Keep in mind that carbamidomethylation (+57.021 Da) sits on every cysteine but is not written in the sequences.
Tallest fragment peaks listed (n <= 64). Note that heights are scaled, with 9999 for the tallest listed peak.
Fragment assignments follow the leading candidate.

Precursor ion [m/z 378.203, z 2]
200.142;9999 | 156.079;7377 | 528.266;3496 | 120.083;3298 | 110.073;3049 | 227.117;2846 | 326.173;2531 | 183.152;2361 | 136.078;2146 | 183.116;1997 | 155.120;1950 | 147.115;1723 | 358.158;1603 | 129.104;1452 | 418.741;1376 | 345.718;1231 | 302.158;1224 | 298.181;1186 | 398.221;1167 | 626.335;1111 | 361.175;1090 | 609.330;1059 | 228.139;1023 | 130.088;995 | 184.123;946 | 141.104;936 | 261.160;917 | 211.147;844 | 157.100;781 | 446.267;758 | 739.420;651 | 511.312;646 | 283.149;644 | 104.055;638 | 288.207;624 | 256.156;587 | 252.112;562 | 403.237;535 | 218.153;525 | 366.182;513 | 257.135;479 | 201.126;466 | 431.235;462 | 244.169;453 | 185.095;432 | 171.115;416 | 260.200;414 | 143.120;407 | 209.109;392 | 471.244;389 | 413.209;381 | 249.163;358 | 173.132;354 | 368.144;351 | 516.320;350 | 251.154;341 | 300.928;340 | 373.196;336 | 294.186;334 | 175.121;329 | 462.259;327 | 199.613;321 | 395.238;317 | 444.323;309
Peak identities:
mz,ion
104.055,imm(M)
110.073,imm(H)
156.079,y(1)
200.142,a(2)
227.117,y(2)
228.139,b(2)
302.158,internal GIM
358.158,y(3)
373.196,internal GIMA
471.244,y(4)
528.266,y(5)
Plausible peptides:
  NIGIMAH [probable, 95%]
Modifications: none; Formula: C32H54N10O9S; Bond coverage: 5 of 6; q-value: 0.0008; Precursor neutral mass: 754.391 Da; Peptide ends: one end was not made by the enzyme; Residues the ladder does not order: N1-I2

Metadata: Protein digestion was performed with trypsin. The measurements used Q Exactive HF-X as the mass spectrometer and HCD for fragmentation.